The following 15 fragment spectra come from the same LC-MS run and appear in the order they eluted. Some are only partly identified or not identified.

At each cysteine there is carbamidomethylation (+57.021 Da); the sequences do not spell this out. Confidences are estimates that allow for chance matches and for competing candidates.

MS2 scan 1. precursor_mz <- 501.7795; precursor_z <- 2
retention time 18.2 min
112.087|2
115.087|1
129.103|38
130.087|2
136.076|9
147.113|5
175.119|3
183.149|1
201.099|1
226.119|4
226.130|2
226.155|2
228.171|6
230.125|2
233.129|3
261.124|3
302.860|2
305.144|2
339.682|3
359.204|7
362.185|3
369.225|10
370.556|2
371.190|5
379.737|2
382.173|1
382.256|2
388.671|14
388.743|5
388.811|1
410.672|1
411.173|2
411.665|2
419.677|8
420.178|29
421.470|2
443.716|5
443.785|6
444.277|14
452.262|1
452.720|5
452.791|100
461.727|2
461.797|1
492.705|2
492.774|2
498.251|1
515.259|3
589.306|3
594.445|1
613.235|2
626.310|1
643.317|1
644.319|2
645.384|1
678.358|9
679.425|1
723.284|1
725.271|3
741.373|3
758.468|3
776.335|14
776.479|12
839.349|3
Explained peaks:
- 147.11: y1 +K
- 226.16: b2 +KP
- 382.26: b3 +R
- 129.10: y1-H2O
- 130.09: y1-NH3
- 679.43: y6-H3PO4
- 776.48: y7-H3PO4
- 388.74: y7-H3PO4++
- 645.38: b6-H3PO4
- 758.47: b7-H3PO4
- 379.74: b7-H3PO4++
- 452.79: prec-H3PO4++
- 492.77: prec-H2O++
- 112.09: R-NH3 immonium
Ranked matches:
1. KPRPPS[Phospho]LK 85%
2. another sequence or form 15%

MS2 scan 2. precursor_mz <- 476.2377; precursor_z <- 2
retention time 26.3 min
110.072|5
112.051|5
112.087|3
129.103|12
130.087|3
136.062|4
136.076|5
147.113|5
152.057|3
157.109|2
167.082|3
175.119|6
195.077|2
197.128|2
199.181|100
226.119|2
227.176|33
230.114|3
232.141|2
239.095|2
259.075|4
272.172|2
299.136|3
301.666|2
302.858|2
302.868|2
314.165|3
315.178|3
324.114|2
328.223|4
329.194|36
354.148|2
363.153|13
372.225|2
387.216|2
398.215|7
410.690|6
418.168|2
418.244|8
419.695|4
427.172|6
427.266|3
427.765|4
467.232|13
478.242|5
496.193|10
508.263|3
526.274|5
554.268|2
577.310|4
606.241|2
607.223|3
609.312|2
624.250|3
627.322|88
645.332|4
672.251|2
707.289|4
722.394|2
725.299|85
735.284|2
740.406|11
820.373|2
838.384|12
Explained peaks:
- 175.12: y1 +R
- 427.17: y3 +AT[Phospho]
- 725.30: y6 +NPS
- 363.15: y6++
- 838.38: y7 +L
- 419.70: y7++
- 227.18: b2 +LL
- 157.11: y1-H2O
- 329.19: y3-H3PO4
- 496.19: y4-H2O
- 627.32: y6-H3PO4
- 707.29: y6-H2O
- 314.17: y6-H3PO4++
- 354.15: y6-H2O++
- 740.41: y7-H3PO4
- 820.37: y7-H2O
- 410.69: y7-H2O++
- 199.18: a2
- 467.23: prec-H2O++
- 299.14: int. NPS
- 112.09: R-NH3 immonium
Ranked matches:
1. LLNPSAT[Phospho]R 35%
2. LLNPS[Phospho]ATR 5%
3. another sequence or form 60%
These differ only in where the modification sits.

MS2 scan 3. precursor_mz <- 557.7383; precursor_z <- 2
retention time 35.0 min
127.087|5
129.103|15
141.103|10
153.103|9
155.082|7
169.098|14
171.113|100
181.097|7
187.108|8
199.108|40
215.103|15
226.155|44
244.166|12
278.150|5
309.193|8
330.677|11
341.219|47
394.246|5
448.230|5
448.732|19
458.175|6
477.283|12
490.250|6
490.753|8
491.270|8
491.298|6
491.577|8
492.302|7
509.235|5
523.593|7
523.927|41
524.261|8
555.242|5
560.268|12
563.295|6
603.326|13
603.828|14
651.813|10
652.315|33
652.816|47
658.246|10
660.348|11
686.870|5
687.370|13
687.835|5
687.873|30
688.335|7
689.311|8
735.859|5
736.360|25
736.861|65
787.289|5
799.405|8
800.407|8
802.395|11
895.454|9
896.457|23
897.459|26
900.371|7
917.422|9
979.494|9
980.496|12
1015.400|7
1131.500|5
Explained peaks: none made
Ranked matches: none found

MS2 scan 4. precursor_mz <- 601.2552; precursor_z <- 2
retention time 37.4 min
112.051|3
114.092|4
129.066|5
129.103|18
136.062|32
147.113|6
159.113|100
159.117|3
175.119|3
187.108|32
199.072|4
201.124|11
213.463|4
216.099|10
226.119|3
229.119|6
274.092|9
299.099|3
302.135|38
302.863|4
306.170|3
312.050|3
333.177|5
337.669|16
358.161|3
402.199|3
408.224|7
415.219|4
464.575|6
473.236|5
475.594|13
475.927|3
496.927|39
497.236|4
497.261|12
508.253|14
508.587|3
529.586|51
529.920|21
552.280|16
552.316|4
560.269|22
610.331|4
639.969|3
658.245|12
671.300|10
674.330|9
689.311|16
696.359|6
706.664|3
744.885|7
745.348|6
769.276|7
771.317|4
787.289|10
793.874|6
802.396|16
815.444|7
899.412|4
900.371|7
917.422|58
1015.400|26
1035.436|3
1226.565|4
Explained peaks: none made
Ranked matches: no confident match

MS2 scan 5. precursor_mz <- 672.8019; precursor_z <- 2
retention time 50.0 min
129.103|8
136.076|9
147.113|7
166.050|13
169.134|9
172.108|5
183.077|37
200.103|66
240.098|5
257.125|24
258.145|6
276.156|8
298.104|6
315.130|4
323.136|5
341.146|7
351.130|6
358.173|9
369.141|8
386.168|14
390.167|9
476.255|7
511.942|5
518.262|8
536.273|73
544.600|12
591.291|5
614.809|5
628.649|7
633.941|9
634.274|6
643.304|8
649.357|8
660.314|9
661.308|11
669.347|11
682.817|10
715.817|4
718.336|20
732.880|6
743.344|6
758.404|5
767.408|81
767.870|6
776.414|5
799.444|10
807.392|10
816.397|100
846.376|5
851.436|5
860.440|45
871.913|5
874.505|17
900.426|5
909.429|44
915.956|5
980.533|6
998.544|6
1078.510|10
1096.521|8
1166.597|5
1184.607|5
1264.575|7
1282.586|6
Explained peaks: none made
Ranked matches: no confident match

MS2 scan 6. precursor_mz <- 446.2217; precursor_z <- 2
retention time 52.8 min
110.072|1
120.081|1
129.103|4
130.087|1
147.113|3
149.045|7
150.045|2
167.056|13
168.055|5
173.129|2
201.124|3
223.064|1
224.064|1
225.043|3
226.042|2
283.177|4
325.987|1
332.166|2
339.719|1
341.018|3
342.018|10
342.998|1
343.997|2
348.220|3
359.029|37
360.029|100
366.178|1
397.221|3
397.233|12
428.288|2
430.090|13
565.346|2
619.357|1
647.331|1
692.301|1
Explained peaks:
- 147.11: y1 +K
- 332.17: y5++
- 366.18: b3 +DLH
- 129.10: y1-H2O
- 130.09: y1-NH3
- 428.29: y4-H3PO4
- 565.35: y5-H3PO4
- 283.18: y5-H3PO4++
- 339.72: y6-H3PO4++
- 201.12: a2
- 397.23: prec-H3PO4++
- 110.07: H immonium
Ranked matches:
1. DLHVS[Phospho]IK 85%
2. another sequence or form 15%

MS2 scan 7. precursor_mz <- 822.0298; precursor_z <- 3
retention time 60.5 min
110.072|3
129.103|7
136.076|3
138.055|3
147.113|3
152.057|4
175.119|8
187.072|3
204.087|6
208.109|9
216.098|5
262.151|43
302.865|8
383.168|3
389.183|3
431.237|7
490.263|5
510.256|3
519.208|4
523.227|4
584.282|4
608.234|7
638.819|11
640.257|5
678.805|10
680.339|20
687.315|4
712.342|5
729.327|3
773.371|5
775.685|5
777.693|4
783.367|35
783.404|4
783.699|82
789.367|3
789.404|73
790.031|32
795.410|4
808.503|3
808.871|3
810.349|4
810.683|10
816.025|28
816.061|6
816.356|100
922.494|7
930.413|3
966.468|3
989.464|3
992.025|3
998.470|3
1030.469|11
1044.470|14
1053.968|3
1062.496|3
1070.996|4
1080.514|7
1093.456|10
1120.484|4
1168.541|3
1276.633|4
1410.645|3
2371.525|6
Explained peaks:
- 175.12: y1 +R
- 262.15: y2 +S
- 490.26: y4 +LD
- 519.21: y8++
- 640.26: y10++ +NQ
- 389.18: b3 +QPY
- 989.46: y17-H3PO4++
- 1071.00: y18-H3PO4++
- 208.11: b2-H2O
- 712.34: b6-NH3
- 1168.54: b10-NH3
- 584.28: b10-H2O++
- 1410.65: b12-NH3
- 1093.46: b18-NH3++
- 789.37: prec-H3PO4+++
- 816.03: prec-H2O+++
- 816.36: prec-NH3+++
- 110.07: H immonium
- 136.08: Y immonium
Ranked matches:
1. QPYPSRPPFDNQHS[Phospho]QDLDSR 90%

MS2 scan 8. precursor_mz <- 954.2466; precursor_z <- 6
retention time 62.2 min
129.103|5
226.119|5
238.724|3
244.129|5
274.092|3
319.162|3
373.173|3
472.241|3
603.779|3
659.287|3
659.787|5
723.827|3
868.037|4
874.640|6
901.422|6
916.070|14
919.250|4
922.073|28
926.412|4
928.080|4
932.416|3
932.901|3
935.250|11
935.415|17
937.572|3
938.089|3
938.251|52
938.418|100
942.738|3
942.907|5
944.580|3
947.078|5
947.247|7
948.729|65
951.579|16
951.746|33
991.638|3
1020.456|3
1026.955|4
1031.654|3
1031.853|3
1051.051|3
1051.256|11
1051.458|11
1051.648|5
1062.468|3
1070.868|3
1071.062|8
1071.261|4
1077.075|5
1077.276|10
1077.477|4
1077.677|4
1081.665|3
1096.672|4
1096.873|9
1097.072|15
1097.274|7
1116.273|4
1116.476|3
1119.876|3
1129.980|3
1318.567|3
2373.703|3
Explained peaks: none made
Ranked matches: unknown

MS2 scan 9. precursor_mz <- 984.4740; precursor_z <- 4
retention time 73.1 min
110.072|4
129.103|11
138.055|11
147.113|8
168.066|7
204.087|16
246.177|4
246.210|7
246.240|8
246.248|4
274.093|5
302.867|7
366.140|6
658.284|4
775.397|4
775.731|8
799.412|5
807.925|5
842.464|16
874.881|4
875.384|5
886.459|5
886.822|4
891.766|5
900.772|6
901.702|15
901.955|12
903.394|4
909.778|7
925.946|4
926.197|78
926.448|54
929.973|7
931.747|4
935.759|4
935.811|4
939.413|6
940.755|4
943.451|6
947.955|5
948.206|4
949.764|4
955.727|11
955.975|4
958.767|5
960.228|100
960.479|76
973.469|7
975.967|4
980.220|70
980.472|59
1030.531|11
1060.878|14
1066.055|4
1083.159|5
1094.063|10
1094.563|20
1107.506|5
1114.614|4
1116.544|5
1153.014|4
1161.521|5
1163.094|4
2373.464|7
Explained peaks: none made
Ranked matches: no peptide assigned

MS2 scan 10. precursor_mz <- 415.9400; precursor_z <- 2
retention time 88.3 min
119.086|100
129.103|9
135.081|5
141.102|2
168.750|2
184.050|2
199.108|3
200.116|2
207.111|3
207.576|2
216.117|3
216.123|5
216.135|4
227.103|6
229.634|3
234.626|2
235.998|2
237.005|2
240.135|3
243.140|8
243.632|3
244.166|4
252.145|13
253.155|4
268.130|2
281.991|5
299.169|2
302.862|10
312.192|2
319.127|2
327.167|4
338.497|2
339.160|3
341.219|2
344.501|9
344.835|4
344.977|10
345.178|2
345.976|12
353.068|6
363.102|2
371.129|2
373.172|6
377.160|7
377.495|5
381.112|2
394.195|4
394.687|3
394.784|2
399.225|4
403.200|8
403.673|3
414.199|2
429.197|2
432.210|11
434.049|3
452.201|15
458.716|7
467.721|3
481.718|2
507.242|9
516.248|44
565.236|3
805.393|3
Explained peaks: none made
Ranked matches: not identified

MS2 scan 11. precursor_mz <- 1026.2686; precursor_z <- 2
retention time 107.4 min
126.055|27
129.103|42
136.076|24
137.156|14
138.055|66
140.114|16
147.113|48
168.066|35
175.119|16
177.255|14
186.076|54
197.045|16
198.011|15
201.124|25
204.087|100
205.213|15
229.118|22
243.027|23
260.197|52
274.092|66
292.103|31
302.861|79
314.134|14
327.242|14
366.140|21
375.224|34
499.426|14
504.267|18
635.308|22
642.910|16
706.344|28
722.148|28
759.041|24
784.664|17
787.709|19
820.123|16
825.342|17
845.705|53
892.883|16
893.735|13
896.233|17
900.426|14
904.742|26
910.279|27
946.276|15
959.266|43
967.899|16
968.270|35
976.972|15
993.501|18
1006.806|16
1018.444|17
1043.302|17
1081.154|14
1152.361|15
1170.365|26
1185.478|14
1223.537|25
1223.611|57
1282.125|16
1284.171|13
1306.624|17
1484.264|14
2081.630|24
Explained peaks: none made
Ranked matches: unidentified

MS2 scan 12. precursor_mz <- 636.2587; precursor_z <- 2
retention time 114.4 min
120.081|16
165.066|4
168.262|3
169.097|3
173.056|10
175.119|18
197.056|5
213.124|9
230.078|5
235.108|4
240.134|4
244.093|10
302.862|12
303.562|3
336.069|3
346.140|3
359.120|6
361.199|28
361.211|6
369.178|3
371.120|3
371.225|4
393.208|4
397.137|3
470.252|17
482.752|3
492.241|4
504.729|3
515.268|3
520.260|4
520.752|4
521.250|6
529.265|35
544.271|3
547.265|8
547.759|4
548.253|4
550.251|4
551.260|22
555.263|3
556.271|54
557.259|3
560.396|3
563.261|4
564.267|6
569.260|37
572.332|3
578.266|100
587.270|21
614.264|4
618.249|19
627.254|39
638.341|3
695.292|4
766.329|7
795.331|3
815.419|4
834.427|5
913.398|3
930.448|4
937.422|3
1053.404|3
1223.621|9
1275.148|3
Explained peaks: none made
Ranked matches: no confident match

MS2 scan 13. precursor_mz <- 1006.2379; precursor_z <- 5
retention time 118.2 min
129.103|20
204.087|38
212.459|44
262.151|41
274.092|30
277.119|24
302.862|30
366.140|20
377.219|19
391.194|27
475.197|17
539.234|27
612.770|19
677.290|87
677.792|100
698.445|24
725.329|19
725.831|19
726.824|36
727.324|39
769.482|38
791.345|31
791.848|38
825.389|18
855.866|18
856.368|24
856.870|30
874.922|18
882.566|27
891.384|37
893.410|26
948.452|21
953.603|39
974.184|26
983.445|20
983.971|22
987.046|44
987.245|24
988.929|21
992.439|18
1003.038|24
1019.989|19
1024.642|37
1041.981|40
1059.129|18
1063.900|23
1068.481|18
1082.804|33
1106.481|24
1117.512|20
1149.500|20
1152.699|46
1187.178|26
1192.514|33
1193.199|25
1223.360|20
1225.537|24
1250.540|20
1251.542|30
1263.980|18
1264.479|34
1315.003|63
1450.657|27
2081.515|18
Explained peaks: none made
Ranked matches: unassigned

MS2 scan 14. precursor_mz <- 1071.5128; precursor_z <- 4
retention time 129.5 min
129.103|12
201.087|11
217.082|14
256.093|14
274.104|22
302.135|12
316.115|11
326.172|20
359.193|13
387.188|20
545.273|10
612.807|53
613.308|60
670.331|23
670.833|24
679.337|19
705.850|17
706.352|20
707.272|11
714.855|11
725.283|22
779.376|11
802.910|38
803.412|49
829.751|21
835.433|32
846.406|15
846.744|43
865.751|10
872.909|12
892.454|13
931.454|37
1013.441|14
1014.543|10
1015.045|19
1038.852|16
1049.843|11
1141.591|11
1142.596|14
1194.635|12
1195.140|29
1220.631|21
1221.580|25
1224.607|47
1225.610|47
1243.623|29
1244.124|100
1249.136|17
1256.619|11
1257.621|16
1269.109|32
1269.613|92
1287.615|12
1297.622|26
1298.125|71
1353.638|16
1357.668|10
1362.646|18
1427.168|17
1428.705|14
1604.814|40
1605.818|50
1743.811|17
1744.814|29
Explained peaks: none made
Ranked matches: unknown

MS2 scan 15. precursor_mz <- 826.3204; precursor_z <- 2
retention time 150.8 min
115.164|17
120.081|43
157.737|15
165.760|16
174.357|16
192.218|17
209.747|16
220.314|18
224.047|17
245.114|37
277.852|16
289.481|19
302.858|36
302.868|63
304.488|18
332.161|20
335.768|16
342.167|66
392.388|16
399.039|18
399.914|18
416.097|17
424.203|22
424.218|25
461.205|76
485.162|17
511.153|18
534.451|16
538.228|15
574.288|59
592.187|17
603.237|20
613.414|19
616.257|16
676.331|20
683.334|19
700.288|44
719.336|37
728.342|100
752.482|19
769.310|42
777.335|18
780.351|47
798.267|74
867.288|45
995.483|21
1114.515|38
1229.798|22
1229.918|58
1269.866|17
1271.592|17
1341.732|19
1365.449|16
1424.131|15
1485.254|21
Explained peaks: none made
Ranked matches: no peptide assigned

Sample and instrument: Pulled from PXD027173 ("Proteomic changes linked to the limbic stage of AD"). The material is from Homo sapiens. Proteolytic enzyme: trypsin. Fragmentation by HCD; spectra measured on Q Exactive HF.